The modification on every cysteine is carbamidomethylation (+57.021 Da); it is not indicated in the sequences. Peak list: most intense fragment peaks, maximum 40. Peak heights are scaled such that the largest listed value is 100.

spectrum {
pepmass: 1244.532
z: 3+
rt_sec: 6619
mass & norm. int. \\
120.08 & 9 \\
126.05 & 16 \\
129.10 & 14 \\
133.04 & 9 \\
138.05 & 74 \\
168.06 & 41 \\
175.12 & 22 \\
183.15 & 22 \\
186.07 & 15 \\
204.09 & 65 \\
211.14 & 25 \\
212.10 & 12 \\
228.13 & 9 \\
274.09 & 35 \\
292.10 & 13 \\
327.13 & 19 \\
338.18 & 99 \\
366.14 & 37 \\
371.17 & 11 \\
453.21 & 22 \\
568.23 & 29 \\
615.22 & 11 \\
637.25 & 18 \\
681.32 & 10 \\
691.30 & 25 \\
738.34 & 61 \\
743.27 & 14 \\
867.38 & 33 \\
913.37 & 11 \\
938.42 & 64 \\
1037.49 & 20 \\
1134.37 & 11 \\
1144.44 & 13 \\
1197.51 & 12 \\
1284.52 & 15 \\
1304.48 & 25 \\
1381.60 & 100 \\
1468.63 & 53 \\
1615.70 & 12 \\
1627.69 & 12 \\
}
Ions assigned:
m/z 175.12: y1 +R
m/z 338.18: y2 +Y
m/z 453.21: y3 +D
m/z 568.23: y4 +D
m/z 681.32: y5 +L
m/z 738.34: y6 +G
m/z 867.38: y7 +E
m/z 938.42: y8 +A
m/z 1037.49: y9 +V
m/z 1197.51: y10 +C
m/z 1381.60: y12 +PS
m/z 691.30: y12^2+
m/z 1468.63: y13 +S
m/z 1615.70: y14 +F
m/z 913.37: b8
m/z 1144.44: b10 +CA
m/z 1304.48: b11 +C
m/z 1627.69: b14 +PLI
m/z 183.15: int(LP-CO)
m/z 211.14: int(LP)
m/z 212.10: int(PN)
m/z 327.13: int(PND)
m/z 371.17: int(CPL)
m/z 615.22: int(PNDCQ)
m/z 743.27: int(PNDCQQ)
m/z 120.08: imm F
m/z 133.04: imm C(cam)
Plausible peptides:
* GLPNDCQQCACPLISSSNNFSPSCVAEGLDDYR	high
Molecular formula: C152H235N45O57S4; Intensity explained: 67%; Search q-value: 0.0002; From protein: Laminin subunit alpha-2 (LAMA2, P24043); Taxon: Homo sapiens; Order not shown by the fragments: G1-Q8, C9-A10, P12-I14, S15-N19, P22-S23

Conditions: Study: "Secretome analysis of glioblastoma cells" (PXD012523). Derived from Homo sapiens. Experimental condition: strain: LN308 glioblastoma cell line; material: conditioned medium (secretome); medium: serum-free DMEM; extract: ethanol-precipitated proteins, tryptic digest. Peptides were produced with trypsin as the protease. Spectra from Q Exactive, fragmentation method HCD.